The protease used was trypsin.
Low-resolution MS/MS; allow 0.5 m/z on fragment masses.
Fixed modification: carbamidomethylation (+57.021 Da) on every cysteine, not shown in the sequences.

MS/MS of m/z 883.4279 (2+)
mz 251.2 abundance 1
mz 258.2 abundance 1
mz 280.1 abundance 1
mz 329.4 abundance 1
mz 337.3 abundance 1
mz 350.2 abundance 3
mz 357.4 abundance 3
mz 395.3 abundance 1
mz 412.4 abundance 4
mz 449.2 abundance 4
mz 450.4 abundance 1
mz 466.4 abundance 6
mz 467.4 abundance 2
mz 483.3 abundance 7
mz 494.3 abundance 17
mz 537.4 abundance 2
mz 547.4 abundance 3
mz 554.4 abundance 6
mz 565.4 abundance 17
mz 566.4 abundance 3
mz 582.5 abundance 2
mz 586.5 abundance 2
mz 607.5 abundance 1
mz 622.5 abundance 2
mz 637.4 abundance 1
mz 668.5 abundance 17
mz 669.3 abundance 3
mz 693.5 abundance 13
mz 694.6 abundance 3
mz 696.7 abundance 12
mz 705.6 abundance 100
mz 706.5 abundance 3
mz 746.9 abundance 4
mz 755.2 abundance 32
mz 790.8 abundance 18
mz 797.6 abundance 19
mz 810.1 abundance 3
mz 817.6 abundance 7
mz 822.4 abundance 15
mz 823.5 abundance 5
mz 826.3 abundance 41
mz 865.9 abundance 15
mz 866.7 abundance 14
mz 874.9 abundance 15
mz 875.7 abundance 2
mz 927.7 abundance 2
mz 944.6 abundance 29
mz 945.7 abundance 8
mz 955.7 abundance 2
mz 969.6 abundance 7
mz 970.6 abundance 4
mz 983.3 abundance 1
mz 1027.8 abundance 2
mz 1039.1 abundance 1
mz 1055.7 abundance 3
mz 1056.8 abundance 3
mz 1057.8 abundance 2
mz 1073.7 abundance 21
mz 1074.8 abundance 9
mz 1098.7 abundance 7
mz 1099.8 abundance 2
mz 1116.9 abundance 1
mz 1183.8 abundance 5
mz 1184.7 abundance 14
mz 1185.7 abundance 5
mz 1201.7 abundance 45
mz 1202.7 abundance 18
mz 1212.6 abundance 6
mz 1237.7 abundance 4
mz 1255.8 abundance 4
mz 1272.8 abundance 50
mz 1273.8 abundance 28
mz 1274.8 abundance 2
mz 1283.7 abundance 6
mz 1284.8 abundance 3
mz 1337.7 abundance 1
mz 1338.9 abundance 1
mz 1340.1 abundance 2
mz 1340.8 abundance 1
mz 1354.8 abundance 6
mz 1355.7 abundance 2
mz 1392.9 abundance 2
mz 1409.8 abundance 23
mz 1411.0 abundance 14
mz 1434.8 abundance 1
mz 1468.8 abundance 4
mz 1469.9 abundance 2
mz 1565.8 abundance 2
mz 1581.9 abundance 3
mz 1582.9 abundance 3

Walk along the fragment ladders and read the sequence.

With m/z 883.4279 and charge 2+, the precursor has a neutral mass of 1764.841 Da.

y ladder, starting at 19.018 for water plus a proton, read from the C-terminus:
y ion 412.4: +393.4 = an unresolved gap
y ion 483.3: +70.9 = A
y ion 554.4: +71.1 = A
y ion 668.5: +114.1 = N
y ion 797.6: +129.1 = E
y ion 944.6: +147.0 = F
y ion 1073.7: +129.1 = E
y ion 1201.7: +128.0 = K/Q
y ion 1272.8: +71.1 = A
y ion 1409.8: +137.0 = H
Remainder from the last y ion to MH+: 356.0 = an unresolved gap

Starting from a proton (1.007), the b series reads from the N-terminus:
b ion 357.4: +356.4 = an unresolved gap
b ion 494.3: +136.9 = H
b ion 565.4: +71.1 = A
b ion 693.5: +128.1 = K/Q
b ion 822.4: +128.9 = E
b ion 969.6: +147.2 = F
b ion 1098.7: +129.1 = E
b ion 1212.6: +113.9 = N
b ion 1283.7: +71.1 = A
b ion 1354.8: +71.1 = A
b ion 1468.8: +114.0 = N
b ion 1581.9: +113.1 = L/I
Delta (MH+ - H2O - last b): 165.9 = an unresolved gap

The steps fix [356.4]HA(K/Q)EFENAANL[165.9], where a mass stands for residues that they leave open. I and L are not distinguished.

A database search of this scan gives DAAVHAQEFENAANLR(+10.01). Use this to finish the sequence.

356.4 Da is DAAV, whose residues add up to 356.170.
165.9 Da is R(+10.01), whose residues add up to 166.109.
Peptide mass: 1764.842 Da (calculated).

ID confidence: 0.99
Matched peaks:
412.4	y3
483.3	y4
554.4	y5
668.5	y6
797.6	y7
944.6	y8
1073.7	y9
1201.7	y10
1272.8	y11
1409.8	y12
705.6	y12 2+
755.2	y13 2+
790.8	y14 2+
826.3	y15 2+
357.4	b4
494.3	b5
565.4	b6
693.5	b7
822.4	b8
969.6	b9
1098.7	b10
1212.6	b11
1283.7	b12
1354.8	b13
1468.8	b14
1581.9	b15
1055.7	y9-H2O
1183.8	y10-H2O
1392.9	y12-NH3
696.7	y12-H2O 2+
547.4	b6-H2O
1337.7	b13-NH3
1184.7	y10-NH3 or a11
874.9	precursor-H2O 2+
566.4	b6 isotope
694.6	b7 isotope
823.5	b8 isotope
945.7	y8 isotope
970.6	b9 isotope
1074.8	y9 isotope
1099.8	b10 isotope
1202.7	y10 isotope
1273.8	y11 isotope
1284.8	b12 isotope
1338.9	b13-NH3 isotope
1355.7	b13 isotope
1411.0	y12 isotope
1469.9	b14 isotope
1582.9	b15 isotope